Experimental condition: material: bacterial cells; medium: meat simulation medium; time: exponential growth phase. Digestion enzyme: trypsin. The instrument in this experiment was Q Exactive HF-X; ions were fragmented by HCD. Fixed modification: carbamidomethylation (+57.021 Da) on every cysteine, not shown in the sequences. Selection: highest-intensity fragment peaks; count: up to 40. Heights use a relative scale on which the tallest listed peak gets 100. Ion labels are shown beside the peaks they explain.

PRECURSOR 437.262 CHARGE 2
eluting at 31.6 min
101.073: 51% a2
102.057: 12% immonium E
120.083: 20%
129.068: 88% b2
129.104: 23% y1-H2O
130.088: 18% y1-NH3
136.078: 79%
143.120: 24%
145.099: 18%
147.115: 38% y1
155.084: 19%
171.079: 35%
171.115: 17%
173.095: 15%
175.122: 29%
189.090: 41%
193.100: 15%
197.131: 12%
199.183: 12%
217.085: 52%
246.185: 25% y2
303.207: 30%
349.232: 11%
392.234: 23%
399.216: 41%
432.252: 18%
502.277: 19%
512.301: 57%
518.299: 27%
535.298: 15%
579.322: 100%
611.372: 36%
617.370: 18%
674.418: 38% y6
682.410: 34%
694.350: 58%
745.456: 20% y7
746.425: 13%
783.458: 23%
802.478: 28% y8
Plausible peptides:
#1 AGASEVIVK, confident, 99%
Molecular formula: C38H68N10O13 | Theoretical neutral mass: 872.4967 Da | Intensity explained: 27% | Cleavages seen: 5 of 8 | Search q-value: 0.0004 | Precursor neutral mass: 872.509 Da | Residues whose order the peaks leave open: S4-I7